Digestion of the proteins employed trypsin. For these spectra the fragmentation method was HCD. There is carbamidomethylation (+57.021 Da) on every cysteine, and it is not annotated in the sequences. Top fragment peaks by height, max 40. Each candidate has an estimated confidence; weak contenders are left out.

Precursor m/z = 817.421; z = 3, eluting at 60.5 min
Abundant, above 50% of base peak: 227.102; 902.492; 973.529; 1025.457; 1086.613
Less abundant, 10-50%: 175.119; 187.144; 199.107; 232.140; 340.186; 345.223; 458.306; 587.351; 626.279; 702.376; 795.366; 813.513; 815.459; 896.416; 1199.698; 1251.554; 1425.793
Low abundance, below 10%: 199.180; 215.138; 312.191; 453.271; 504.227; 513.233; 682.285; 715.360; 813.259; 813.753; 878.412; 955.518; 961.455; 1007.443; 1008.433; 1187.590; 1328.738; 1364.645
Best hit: M(diox)FKENITEPEILASLDELIGR
Match confidence: 75%
Lower-ranked matches: none close
Measured neutral mass: 2449.241 Da
Fragment ions: 175.119 = y1, 187.144 = internal IT-CO, 199.107 = internal EP-CO, 215.138 = internal IT, 227.102 = internal EP, 232.140 = y2, 340.186 = internal PEI, 345.223 = y3, 453.271 = internal PEIL, 458.306 = y4, 504.227 = b8-H2O++, 513.233 = b8++, 587.351 = y5, 626.279 = b10++, 682.285 = b5, 702.376 = y6, 795.366 = b6, 815.459 = y7, 878.412 = b7-H2O, 896.416 = b7, 902.492 = y8, 955.518 = y9-H2O, 973.529 = y9, 1007.443 = b8-H2O, 1008.433 = b8-NH3, 1025.457 = b8, 1086.613 = y10, 1199.698 = y11, 1251.554 = b10, 1328.738 = y12, 1364.645 = b11, 1425.793 = y13